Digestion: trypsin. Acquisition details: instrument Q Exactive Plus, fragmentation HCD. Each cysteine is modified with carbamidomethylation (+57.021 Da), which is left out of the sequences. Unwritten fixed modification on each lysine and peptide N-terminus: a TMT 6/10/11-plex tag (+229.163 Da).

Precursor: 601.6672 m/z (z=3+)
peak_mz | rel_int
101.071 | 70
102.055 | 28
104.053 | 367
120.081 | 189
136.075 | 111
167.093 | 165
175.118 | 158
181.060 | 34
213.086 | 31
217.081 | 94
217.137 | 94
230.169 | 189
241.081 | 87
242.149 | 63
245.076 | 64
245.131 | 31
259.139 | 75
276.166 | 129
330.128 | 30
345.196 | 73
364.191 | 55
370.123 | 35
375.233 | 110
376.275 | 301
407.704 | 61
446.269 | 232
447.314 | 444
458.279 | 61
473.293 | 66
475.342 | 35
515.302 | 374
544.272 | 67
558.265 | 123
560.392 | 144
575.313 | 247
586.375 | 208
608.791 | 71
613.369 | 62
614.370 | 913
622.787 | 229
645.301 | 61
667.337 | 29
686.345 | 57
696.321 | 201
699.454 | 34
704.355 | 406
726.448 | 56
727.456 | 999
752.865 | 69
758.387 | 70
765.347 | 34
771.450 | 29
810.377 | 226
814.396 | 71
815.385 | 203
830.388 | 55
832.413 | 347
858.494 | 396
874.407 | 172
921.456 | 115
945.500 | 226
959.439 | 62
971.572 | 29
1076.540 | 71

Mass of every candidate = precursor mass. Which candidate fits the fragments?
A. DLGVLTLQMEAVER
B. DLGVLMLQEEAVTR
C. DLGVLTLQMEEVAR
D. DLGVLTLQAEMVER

Which one? B, DLGVLMLQEEAVTR.

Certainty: 0.99
Assignments: 175.12 y1, 276.17 y2, 375.23 y3, 446.27 y4, 575.31 y5, 704.36 y6, 832.41 y7, 945.50 y8, 1076.54 y9, 345.20 b1, 458.28 b2, 515.30 b3, 614.37 b4, 727.46 b5, 858.49 b6, 971.57 b7, 259.14 y2-NH3, 686.35 y6-H2O, 814.40 y7-H2O, 815.39 y7-NH3, 407.70 y7-H2O²⁺, 586.38 a4, 699.45 a5, 217.14 int LM-CO, 242.15 int LQ, 245.13 int LM, 330.13 int EEA, 101.07 imm. Q, 102.06 imm. E, 104.05 imm. M, 230.17 tag ion